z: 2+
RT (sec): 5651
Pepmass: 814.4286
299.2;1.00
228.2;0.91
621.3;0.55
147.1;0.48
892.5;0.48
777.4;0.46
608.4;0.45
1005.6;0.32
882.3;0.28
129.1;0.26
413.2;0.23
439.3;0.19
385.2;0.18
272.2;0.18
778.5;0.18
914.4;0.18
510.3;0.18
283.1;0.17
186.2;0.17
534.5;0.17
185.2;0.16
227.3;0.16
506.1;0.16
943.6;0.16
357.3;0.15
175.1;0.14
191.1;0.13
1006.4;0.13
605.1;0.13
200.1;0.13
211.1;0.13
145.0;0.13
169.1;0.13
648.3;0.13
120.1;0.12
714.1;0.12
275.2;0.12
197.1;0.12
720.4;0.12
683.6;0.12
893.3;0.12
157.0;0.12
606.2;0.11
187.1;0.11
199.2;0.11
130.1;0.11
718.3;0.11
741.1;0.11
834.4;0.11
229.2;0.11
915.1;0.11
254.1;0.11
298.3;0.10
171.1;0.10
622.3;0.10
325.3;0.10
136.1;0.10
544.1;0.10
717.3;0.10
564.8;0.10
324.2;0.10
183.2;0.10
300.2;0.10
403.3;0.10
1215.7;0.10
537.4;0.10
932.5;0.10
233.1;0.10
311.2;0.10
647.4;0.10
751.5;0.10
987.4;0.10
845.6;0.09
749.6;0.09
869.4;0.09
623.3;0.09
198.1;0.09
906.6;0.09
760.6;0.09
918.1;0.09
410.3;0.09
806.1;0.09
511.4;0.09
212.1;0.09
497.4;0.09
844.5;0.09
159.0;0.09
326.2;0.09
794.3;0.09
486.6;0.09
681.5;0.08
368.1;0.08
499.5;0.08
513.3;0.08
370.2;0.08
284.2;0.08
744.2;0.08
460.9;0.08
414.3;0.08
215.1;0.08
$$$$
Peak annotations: {"299.2": "b3+", "228.2": "b2+", "621.3": "y6+", "147.1": "y1+", "892.5": "y9+", "777.4": "y8+", "608.4": "y12++", "1005.6": "y10+", "129.1": "y1-H2O+", "413.2": "b4+", "385.2": "a4+ or y4-H2O+", "778.5": "y8+ 13C", "510.3": "b5+", "534.5": "y5+", "1006.4": "y10+ 13C", "200.1": "a2+ or y2-H2O+", "275.2": "y3+", "720.4": "y7+", "893.3": "y9+ 13C", "622.3": "y6+ 13C", "403.3": "y4+", "1215.7": "y12+", "414.3": "b4+ 13C"}
Peptide call: [Carbamyl]-AIANPLLDGVSMQGAK
Probability correct: 0.85
PTMs: carbamylation on the N-terminus | Formula: C69H118N20O23S | Precursor mass error: +1.7 ppm | Share of listed intensity explained: 44% | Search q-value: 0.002 | Order taken from the database: A1-I2, G14-A15

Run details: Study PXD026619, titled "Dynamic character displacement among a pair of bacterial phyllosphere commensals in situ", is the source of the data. Organisms in this study: Rhizobium sp. Leaf68 and Sphingomonas sp. Leaf257. The protein sample was treated with trypsin for digestion. Instrument: Orbitrap Fusion (fragmentation by HCD). Fragment m/z values are accurate only to about 0.5.